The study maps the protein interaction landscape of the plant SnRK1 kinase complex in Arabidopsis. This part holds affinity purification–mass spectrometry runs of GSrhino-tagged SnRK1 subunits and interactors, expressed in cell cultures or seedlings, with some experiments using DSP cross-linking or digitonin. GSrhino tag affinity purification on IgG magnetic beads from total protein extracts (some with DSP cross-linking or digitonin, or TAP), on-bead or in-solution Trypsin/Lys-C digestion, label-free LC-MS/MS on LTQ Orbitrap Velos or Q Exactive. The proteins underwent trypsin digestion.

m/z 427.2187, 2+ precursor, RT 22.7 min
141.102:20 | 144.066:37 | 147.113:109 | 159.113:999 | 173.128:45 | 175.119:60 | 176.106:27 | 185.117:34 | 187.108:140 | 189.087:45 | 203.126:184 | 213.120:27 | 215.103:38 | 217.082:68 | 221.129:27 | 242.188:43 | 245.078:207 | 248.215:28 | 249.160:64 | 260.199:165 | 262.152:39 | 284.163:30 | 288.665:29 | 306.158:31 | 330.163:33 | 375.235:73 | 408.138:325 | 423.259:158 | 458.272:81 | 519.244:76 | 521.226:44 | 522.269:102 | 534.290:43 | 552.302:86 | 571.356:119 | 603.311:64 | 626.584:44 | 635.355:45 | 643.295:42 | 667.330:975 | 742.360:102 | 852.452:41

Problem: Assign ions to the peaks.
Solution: y1+ +K at 147.113, y2+ +L at 260.199, y3+ +Y at 423.259, y4+ +E at 552.302, y5+ +D at 667.330, b2+ +SV at 187.108, y2-H2O+ at 242.188, y4-H2O+ at 534.290, a2+ at 159.113, internal-VD at 215.103, internal-DE-CO at 217.082, internal-DE at 245.078, internal-DEY at 408.138, internal-DEYL at 521.226

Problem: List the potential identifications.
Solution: SVDEYLK
Estimated confidence: near certain, 99%
Other contenders: none

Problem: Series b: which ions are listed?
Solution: b2.

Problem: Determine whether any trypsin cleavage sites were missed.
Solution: Missed sites: 0.

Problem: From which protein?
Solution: Nicotinate-nucleotide pyrophosphorylase [carboxylating], chloroplastic (QPT, Q9ZU32), residues 220 to 226 (not unique: other genes encoding it, 1).